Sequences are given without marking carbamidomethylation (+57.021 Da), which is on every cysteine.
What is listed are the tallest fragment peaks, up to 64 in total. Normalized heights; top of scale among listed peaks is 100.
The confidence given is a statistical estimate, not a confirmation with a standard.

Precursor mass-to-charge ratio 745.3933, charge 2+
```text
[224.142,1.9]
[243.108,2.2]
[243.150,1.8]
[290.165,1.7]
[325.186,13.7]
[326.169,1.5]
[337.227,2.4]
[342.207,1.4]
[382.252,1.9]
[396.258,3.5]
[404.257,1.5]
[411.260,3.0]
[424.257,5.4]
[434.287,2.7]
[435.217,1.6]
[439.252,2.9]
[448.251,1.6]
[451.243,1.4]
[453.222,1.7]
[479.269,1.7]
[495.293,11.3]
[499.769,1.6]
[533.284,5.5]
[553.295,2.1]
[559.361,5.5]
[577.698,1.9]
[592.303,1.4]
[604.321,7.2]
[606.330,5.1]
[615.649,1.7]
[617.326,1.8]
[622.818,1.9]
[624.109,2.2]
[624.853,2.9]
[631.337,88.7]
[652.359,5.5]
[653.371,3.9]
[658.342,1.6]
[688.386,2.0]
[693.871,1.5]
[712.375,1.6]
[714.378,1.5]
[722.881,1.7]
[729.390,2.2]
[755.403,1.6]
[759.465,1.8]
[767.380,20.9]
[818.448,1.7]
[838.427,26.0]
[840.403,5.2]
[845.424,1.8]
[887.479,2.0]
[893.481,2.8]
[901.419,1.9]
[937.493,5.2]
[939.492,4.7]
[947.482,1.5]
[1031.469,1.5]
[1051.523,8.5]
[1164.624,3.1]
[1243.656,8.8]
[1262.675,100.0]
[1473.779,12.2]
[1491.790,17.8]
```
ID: DIPLNVAYAMLNR
Posterior probability: 0.99
Modifications: none; Molecular formula: C66H108N18O19S; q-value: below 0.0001; Protein's organism: Akkermansia muciniphila; Neutral mass: 1488.772 Da
Ion assignments: 325.186 (int. PLN) | 326.169 (b3) | 411.260 (a4) | 439.252 (b4) | 495.293 (int. PLNVA) | 533.284 (y4) | 553.295 (b5) | 604.321 (y5) | 622.818 (y11-NH3^2) | 631.337 (y11^2) | 652.359 (b6) | 767.380 (y6) | 838.427 (y7) | 937.493 (y8) | 939.492 (b9-H2O) | 1051.523 (y9) | 1164.624 (y10)

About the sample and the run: The sample analysed here came from Akkermansia muciniphila ATCC BAA-835. The sample: strain: ATCC BAA-835; treatment: monoculture; medium: BHI base medium; material: cell pellet; time: 24 h. Proteins were proteolysed with trypsin. Tandem mass spectra were obtained on timsTOF Pro.